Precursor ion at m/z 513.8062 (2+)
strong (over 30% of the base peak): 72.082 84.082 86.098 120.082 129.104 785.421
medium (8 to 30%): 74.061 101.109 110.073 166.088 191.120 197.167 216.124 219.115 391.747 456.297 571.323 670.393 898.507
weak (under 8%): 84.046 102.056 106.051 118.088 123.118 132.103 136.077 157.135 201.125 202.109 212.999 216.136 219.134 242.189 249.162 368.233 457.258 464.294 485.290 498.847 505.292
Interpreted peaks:
72.082  immonium V
84.082  immonium K-NH3
86.098  immonium L/I
101.109  a1
132.103  y1
242.189  b2
368.233  y3-NH3
505.292  parent-NH3 2+
670.393  y6
785.421  y7
898.507  y8
Leading candidate: KLDVDAPRL [confident, 99%]
Mods: none; Matched intensity: 45%; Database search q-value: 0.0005; Source protein: SEC14-like protein 1 (SEC14L1, Q92503); Residues: 60-68; Measured neutral mass: 1025.598 Da; Order not fixed by the main ion series: V4-R8

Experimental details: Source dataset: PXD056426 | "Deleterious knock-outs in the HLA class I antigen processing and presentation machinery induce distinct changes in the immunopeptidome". The specimen is from Homo sapiens. Conditions of this sample: strain: HAP1; material: cultured cells; extract: HLA class I immunopeptides (W6/32 immunoprecipitation). The peptides went into the measurement without being digested by a protease. Spectra from Q Exactive HF, fragmentation method HCD.